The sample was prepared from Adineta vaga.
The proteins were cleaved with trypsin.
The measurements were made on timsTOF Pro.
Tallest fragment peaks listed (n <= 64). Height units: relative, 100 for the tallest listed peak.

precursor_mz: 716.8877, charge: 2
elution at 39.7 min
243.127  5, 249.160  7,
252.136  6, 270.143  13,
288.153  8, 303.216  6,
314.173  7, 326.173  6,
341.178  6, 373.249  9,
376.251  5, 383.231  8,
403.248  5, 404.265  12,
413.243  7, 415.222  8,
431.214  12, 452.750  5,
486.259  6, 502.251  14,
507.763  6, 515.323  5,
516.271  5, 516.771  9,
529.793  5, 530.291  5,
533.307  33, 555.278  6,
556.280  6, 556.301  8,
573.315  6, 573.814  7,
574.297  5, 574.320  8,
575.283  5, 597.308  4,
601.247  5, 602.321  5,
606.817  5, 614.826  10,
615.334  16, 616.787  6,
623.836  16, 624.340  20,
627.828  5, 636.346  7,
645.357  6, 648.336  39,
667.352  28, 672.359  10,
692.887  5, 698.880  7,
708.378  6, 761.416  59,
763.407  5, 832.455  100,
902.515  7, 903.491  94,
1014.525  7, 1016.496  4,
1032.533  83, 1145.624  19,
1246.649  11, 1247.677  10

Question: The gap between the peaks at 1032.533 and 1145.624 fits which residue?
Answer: The residue matching the gap of 113.091 is leucine or isoleucine (L/I), residue mass 113.084.

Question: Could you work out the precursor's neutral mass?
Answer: 1431.761 Da [(m/z − 1.00728) × 2].

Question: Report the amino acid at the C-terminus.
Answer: Arginine, R.

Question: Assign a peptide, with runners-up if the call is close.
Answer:
1) ISSLEAALDETKR 99%

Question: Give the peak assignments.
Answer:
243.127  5 ?, 249.160  7 ?,
252.136  6 ?, 270.143  13 b3-H2O,
288.153  8 b3, 303.216  6 y2,
314.173  7 internal LEA, 326.173  6 ?,
341.178  6 ?, 373.249  9 ?,
376.251  5 ?, 383.231  8 b4-H2O,
403.248  5 ?, 404.265  12 y3,
413.243  7 ?, 415.222  8 ?,
431.214  12 ?, 452.750  5 ?,
486.259  6 ?, 502.251  14 ?,
507.763  6 y9-H2O²⁺, 515.323  5 ?,
516.271  5 y4-NH3, 516.771  9 y9²⁺,
529.793  5 ?, 530.291  5 b5,
533.307  33 y4, 555.278  6 ?,
556.280  6 ?, 556.301  8 ?,
573.315  6 y10²⁺, 573.814  7 y10²⁺ isotope,
574.297  5 ?, 574.320  8 y10²⁺ 2nd isotope,
575.283  5 ?, 597.308  4 ?,
601.247  5 ?, 602.321  5 ?,
606.817  5 ?, 614.826  10 ?,
615.334  16 ?, 616.787  6 ?,
623.836  16 ?, 624.340  20 ?,
627.828  5 ?, 636.346  7 ?,
645.357  6 ?, 648.336  39 y5,
667.352  28 ?, 672.359  10 b7,
692.887  5 ?, 698.880  7 ?,
708.378  6 precursor-NH3²⁺, 761.416  59 y6,
763.407  5 ?, 832.455  100 y7,
902.515  7 ?, 903.491  94 y8,
1014.525  7 y9-H2O, 1016.496  4 ?,
1032.533  83 y9, 1145.624  19 y10,
1246.649  11 ?, 1247.677  10 ?

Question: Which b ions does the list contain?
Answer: b3, b5 and b7.

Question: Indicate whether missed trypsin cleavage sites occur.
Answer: 1 (after K12).

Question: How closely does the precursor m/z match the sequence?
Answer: The mass error is +2.7 ppm, as the calculated m/z is 716.8857.